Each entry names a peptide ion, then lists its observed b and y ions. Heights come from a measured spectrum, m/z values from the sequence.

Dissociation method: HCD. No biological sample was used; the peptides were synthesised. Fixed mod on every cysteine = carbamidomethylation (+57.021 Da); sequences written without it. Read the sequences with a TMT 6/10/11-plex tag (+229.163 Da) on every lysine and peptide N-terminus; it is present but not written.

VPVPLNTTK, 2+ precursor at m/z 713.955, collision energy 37
(329.239, 100) b1
(376.276, 22) y1
(426.291, 13) b2
(451.779, 12) y6++
(477.323, 17) y2
(501.313, 2) y7++
(525.360, 20) b3
(549.840, 2) y8++
(578.371, 15) y3
(692.414, 26) y4
(735.497, 2) b5
(805.498, 7) y5
(849.540, 2) b6
(902.551, 82) y6
(1001.619, 5) y7
(1098.672, 57) y8

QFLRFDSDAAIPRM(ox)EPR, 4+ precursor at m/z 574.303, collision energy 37
(120.081, 10) imm F
(175.119, 17) y1
(272.172, 100) y2
(358.229, 12) b1
(387.745, 10) b4++
(401.214, 3) y3
(505.297, 14) b2
(518.792, 28) b6++
(528.785, 5) y9++
(562.309, 3) b7++
(582.988, 9) b13+++
(618.381, 5) b3
(619.822, 47) b8++
(629.814, 3) y11++
(655.341, 29) b9++
(675.014, 5) b15+++
(690.859, 36) b10++
(747.401, 9) b11++
(895.454, 1) y15++

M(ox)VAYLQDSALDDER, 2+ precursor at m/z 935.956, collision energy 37
(175.119, 45) y1
(304.162, 100) y2
(377.206, 15) b1
(419.188, 44) y3
(476.274, 5) b2
(534.215, 6) y4
(547.311, 9) b3
(647.299, 2) y5
(710.374, 10) b4
(718.337, 6) y6
(805.369, 59) y7
(823.459, 5) b5
(920.396, 7) y8
(1048.454, 6) y9
(1066.544, 2) b7
(1153.576, 1) b8
(1161.538, 11) y10
(1224.613, 1) b9
(1324.602, 10) y11
(1395.639, 12) y12
(1494.707, 8) y13

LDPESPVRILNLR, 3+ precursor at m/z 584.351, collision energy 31
(175.119, 7) y1
(343.254, 3) b1
(458.281, 56) b2
(490.822, 2) y8++
(515.330, 2) y4
(534.338, 46) y9++
(555.334, 2) b3
(562.319, 2) b8++
(628.414, 3) y5
(647.385, 100) y11++
(675.403, 2) b10++
(684.377, 19) b4
(704.899, 2) y12++
(732.425, 7) b11++
(771.409, 5) b5
(788.967, 5) b12++

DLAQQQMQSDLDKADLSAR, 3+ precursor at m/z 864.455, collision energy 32
(175.119, 20) y1
(246.156, 5) y2
(333.188, 6) y3
(345.197, 27) b1
(446.272, 91) y4
(458.281, 18) b2
(495.301, 100) y7++
(529.318, 22) b3
(552.814, 6) y8++
(561.299, 6) y5
(609.356, 69) y9++
(632.336, 5) y6
(657.377, 24) b4
(666.870, 5) y10++
(710.386, 7) y11++
(774.415, 7) y12++
(785.435, 16) b5
(839.935, 8) y13++
(903.964, 8) y14++
(913.494, 15) b6
(967.994, 6) y15++
(980.514, 7) b13++
(989.594, 7) y7
(1016.033, 4) b14++
(1032.023, 6) y16++
(1044.535, 7) b7
(1067.542, 12) y17++
(1073.546, 50) b15++
(1104.621, 3) y8
(1124.084, 11) y18++
(1130.088, 4) b16++
(1172.593, 6) b8
(1173.604, 7) b17++
(1209.123, 9) b18++
(1374.652, 10) b10
(1419.764, 3) y11
(1602.763, 6) b12

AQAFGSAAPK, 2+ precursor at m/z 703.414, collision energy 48
(301.207, 88) b1
(376.276, 39) y1
(429.266, 100) b2
(473.328, 87) y2
(500.303, 43) b3
(544.366, 9) y3
(615.403, 3) y4
(647.371, 17) b4
(702.435, 2) y5
(704.393, 22) b5
(759.456, 3) y6
(791.425, 23) b6
(862.462, 9) b7
(933.499, 3) b8

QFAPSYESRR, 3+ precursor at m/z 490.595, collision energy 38
(120.081, 39) imm F
(166.114, 2) y2++
(175.119, 62) y1
(209.630, 52) y3++
(274.151, 4) y4++
(331.220, 2) y2
(355.683, 11) y5++
(358.229, 85) b1
(399.199, 2) y6++
(418.252, 13) y3
(447.725, 38) y7++
(483.244, 14) y8++
(505.297, 100) b2
(547.295, 9) y4
(556.778, 19) y9++
(576.334, 82) b3
(648.333, 13) b9++
(673.387, 1) b4
(710.358, 5) y5
(760.419, 13) b5
(797.390, 5) y6
(894.443, 10) y7
(923.482, 3) b6
(965.480, 2) y8
(1052.525, 4) b7
(1112.548, 3) y9

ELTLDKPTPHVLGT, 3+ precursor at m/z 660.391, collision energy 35
(177.087, 2) y2
(290.171, 1) y3
(359.213, 4) b1
(472.297, 4) b2
(573.345, 9) b3
(579.860, 91) b6++
(589.858, 1) y9++
(623.351, 2) y6
(628.387, 5) b7++
(678.911, 100) b8++
(686.429, 3) b4
(727.437, 4) b9++
(795.966, 28) b10++
(801.456, 20) b5
(845.501, 1) b11++

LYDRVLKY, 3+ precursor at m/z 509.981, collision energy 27
(182.081, 7) y1
(389.226, 34) b4++
(454.300, 100) y5++
(506.318, 15) b2
(539.339, 35) y2
(593.345, 12) y7++
(621.345, 65) b3
(652.423, 29) y3
(751.492, 24) y4